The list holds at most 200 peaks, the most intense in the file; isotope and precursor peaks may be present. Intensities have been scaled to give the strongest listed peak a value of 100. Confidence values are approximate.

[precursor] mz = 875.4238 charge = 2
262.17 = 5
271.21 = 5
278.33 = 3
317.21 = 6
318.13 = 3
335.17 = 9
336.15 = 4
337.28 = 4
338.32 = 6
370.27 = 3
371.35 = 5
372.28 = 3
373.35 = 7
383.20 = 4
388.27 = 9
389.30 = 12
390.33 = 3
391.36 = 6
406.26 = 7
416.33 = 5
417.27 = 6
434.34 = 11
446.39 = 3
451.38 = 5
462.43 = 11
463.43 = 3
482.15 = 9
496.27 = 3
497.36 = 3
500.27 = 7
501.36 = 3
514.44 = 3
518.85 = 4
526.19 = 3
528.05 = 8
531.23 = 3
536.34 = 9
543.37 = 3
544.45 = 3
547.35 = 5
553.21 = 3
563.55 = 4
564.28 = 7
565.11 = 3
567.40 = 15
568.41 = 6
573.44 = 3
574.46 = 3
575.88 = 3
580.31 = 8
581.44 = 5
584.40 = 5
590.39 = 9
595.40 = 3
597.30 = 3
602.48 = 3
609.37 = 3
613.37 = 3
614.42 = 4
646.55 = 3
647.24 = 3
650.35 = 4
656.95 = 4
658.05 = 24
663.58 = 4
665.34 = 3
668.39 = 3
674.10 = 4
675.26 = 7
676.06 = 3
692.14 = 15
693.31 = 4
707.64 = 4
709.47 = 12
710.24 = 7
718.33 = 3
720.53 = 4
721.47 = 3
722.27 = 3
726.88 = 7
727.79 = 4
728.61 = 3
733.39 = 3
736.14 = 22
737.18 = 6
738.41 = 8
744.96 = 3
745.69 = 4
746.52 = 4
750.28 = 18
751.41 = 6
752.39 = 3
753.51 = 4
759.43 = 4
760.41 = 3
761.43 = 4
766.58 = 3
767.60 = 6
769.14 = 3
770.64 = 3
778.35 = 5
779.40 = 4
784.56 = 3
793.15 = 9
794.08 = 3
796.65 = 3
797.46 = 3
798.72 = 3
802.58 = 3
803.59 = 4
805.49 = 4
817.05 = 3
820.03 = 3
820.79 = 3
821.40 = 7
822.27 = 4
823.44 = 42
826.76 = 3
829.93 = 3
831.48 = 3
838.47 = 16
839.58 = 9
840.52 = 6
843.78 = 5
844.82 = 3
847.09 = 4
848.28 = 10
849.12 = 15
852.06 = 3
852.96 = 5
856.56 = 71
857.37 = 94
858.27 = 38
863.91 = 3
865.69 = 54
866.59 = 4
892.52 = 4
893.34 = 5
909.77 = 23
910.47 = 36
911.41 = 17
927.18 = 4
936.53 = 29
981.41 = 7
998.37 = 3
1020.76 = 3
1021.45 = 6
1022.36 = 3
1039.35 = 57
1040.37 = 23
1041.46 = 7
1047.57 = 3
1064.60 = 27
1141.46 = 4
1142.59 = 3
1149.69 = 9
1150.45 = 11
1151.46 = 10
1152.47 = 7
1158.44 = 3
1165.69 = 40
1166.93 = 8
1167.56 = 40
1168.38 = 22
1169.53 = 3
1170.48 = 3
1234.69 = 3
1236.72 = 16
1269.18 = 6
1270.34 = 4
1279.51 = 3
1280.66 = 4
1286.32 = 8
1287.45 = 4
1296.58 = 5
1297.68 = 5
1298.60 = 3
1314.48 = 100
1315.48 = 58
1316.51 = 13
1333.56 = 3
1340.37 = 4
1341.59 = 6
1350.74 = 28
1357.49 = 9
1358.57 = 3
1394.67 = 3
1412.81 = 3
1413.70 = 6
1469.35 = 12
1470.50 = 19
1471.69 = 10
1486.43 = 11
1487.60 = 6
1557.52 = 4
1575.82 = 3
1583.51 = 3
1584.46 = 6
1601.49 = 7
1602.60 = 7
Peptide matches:
1. ENGVNATQINEELYR (confident)
Chemical formula: C73H116N22O28
Matched intensity: 18%
Backbone bonds with an ion: 11 of 14
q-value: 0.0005
From protein: Myosin-2 (MYO2, P19524)
Location: 1148-1162
Protein's organism: Saccharomyces cerevisiae
Annotation:
y2: 338.32
b4-NH3: 383.20
y3-NH3: 434.34
y3: 451.38
b5-H2O: 496.27
b6-H2O: 567.40
y4: 580.31
b7-H2O: 668.39
y5: 709.47
y6-H2O: 805.49
y6: 823.44
b9-NH3: 910.47
b9-NH3 13C: 911.41
y7: 936.53
y8-NH3: 1047.57
y8: 1064.60
y9: 1165.69
y10: 1236.72
y11: 1350.74
b13-H2O: 1394.67
b13: 1412.81
b14: 1575.82

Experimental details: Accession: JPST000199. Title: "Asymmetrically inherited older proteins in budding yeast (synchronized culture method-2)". The material is from Saccharomyces cerevisiae. The study seeks yeast proteins whose older copies are preferentially retained by mother cells at division, which may contribute to replicative aging. Virgin G1 cells were grown through one synchronized cycle while newly synthesized proteins were labelled with stable-isotope amino acids; mother and daughter cells were then separated and their proteomes analysed in three datasets, each fractionated. Sample conditions: run type: fraction series; material: daughter cells; time: one synchronized cell cycle from virgin G1 cells; fraction: 3. Digestion of the proteins employed trypsin. The mass spectrometer was LTQ Orbitrap. Low-resolution MS/MS; allow 0.5 m/z on fragment masses.